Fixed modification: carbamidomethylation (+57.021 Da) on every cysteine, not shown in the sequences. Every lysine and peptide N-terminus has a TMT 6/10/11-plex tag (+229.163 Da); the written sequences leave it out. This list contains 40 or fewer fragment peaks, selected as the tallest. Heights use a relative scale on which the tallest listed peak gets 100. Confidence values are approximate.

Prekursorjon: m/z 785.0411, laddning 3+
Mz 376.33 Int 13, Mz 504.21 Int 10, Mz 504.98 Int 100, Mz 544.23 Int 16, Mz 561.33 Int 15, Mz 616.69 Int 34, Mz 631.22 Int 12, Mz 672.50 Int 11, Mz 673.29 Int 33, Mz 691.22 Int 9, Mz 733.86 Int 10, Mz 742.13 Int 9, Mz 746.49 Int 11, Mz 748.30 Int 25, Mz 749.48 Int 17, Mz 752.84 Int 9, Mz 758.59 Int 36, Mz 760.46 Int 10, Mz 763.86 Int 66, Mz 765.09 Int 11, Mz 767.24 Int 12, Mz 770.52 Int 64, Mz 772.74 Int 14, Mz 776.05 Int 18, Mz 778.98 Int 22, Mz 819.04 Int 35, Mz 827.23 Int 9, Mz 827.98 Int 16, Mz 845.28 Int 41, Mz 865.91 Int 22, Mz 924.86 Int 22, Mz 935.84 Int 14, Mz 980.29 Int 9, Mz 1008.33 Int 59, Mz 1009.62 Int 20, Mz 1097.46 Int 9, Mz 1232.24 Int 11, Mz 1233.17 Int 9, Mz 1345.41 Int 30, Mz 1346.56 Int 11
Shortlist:
  APEDCEDGELPYGWEK [good]
Formula: C98[13C]8H155N21[15N]2O35S | Calculated mass: 2352.0986 Da | Error: +1.2 ppm | Share of listed intensity explained: 48% | Bonds covered: 7 of 15 | From protein: Membrane-associated guanylate kinase, WW and PDZ domain-containing protein 3 (Magi3, Q9EQJ9) | Protein positions: 335-350 | Residues the ladder does not order: A1-C5, E6-E9, P11-Y12
Peak labels:
376.33	y1
504.98	y2
561.33	y7^2
616.69	b9^2
673.29	b10^2
691.22	y3
748.30	y4
767.24	y11-H2O^2
776.05	y11^2
778.98	precursor-H2O^3
924.86	b14^2
980.29	b15-H2O^2
1008.33	y6
1232.24	b9
1233.17	b9 iso1
1345.41	b10
1346.56	b10 iso1

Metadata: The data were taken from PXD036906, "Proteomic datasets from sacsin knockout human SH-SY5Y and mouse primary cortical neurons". Sample from Mus musculus. The digesting enzyme was trypsin. Fragmented by CID. Fragment tolerance: 0.5 m/z.